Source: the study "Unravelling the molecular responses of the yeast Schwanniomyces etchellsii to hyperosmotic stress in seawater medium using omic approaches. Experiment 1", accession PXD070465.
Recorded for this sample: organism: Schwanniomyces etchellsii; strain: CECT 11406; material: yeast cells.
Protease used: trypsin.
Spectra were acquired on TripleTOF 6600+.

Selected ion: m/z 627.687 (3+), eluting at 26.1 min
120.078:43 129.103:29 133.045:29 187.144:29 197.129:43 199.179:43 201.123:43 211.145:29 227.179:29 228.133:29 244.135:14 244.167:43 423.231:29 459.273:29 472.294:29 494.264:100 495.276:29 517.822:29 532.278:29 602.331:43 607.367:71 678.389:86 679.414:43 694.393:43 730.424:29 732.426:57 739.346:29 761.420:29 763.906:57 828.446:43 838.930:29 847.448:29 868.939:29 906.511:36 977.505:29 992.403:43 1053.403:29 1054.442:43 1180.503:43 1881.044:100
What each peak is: 423.23 is y(3), 494.26 is y(4), 607.37 is y(5), 678.39 is y(6), 906.51 is y(8), 763.91 is y(13)^2+, 227.18 is b(2), 732.43 is b(6), 847.45 is b(7), 602.33 is b(10)^2+, 694.39 is b(12)^2+, 199.18 is a(2), 1881.04 is p, 120.08 is imm F
Potential peptides:
1. LLKDYVDKDLAIATFR	0.99
Intensity explained: 48%
Observed mass: 1880.039 Da
Residues whose order the peaks leave open: D4-V6, D9-L10, T14-R16